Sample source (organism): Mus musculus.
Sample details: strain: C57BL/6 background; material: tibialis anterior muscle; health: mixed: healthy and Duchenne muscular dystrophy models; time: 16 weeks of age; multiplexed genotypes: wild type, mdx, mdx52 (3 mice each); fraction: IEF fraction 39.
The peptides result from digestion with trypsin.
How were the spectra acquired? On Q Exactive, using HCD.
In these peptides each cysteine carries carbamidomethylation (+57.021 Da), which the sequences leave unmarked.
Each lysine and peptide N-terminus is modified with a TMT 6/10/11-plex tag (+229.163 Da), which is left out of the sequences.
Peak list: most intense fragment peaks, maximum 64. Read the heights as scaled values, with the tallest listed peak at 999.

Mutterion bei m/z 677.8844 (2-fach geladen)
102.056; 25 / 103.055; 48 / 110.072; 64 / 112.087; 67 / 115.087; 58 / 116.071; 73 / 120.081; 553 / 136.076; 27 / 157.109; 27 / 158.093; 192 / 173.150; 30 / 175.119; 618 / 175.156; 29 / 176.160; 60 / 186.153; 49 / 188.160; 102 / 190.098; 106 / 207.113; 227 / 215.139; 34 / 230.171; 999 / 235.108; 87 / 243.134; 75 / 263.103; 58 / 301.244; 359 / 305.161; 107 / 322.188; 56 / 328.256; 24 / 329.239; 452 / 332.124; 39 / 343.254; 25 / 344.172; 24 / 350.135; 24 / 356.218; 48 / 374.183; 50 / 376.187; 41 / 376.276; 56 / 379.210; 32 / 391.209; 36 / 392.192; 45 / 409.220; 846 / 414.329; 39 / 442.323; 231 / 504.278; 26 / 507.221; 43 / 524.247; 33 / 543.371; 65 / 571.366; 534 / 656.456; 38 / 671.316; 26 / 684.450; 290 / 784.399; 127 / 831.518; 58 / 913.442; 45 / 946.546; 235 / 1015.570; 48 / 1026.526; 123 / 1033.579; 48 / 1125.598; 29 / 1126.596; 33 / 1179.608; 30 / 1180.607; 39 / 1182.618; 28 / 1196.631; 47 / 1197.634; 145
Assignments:
* 175.12 = y1 +R
* 322.19 = y2 +F
* 409.22 = y3 +S
* 524.25 = y4 +D
* 671.32 = y5 +F
* 784.40 = y6 +L
* 913.44 = y7 +E
* 1026.53 = y8 +L
* 329.24 = b1 +V
* 442.32 = b2 +L
* 571.37 = b3 +E
* 684.45 = b4 +L
* 831.52 = b5 +F
* 946.55 = b6 +D
* 1033.58 = b7 +S
* 157.11 = y1-H2O
* 158.09 = y1-NH3
* 305.16 = y2-NH3
* 391.21 = y3-H2O
* 392.19 = y3-NH3
* 507.22 = y4-NH3
* 1015.57 = b7-H2O
* 301.24 = a1
* 414.33 = a2
* 543.37 = a3
* 656.46 = a4
* 207.11 = SF-CO internal
* 215.14 = LE-CO internal
* 235.11 = SF internal
* 243.13 = LE internal
* 263.10 = FD internal
* 332.12 = FDS-H2O internal
* 350.14 = FDS internal
* 356.22 = LEL internal
* 376.19 = LFD internal
* 102.06 = imm. E
* 112.09 = imm. R-NH3
* 120.08 = imm. F
* 230.17 = whole tag
Putative peptide: VLELFDSFR (prob. 0.99)
Modified residues: only the fixed ones
Calculated mass: 1353.7495 Da
Precursor error: +3.5 ppm
Observed mass: 1353.754 Da
Residues the ladder does not order: none